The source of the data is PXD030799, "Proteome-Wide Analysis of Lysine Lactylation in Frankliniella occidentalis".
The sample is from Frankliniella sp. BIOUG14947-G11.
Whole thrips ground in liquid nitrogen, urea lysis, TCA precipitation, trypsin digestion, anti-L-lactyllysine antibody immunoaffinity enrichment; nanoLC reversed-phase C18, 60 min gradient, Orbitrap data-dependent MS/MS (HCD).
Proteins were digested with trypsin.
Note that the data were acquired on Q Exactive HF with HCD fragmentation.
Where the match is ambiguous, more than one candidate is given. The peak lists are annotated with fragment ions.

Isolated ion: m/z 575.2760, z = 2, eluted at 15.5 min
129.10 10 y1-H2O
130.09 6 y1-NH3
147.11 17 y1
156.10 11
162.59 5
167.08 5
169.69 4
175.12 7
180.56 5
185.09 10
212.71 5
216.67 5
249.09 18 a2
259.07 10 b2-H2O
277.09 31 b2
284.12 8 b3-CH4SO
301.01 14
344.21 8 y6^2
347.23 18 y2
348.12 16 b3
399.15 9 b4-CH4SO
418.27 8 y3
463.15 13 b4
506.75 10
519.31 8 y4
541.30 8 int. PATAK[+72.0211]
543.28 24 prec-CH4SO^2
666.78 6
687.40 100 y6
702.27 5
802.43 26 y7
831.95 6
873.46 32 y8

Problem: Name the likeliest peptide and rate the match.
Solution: M[+15.9949]EADPATAK[+72.0211]K
Confidence: probable

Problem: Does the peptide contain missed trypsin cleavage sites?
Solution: Zero missed sites.

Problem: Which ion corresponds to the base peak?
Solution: m/z 687.40 corresponds to y6, i.e. the last 6 residues (PATAKK), charge 1+.